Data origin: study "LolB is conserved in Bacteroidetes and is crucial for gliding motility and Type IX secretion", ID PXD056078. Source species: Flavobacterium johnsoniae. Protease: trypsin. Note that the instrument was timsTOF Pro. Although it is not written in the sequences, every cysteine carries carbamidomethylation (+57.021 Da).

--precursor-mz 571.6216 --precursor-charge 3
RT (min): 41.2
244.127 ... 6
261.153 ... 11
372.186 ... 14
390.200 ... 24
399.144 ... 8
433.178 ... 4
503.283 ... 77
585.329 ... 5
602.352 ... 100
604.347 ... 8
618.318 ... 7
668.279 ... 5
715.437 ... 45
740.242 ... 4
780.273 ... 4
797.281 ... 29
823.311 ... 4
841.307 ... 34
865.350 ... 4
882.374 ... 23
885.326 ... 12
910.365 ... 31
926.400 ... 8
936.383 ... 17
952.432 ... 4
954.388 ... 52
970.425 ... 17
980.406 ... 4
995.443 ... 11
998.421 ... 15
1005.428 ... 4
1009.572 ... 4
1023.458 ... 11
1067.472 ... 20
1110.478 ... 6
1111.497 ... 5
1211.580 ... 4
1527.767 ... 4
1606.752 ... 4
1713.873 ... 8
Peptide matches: {"ANFTGTPDGLIVIENK, carrying an aluminium ion in place of three protons (+23.958 Da) at an undetermined site": "low"}
Observed mass: 1711.843 Da
What each peak is:
y2-NH3	244.13
y2	261.15
y3-H2O	372.19
y3	390.20
y4	503.28
y5-NH3	585.33
y5	602.35
y6	715.44
b9	885.33
a10	970.43
b10-H2O	980.41
b10	998.42
b11	1111.50
y14	1527.77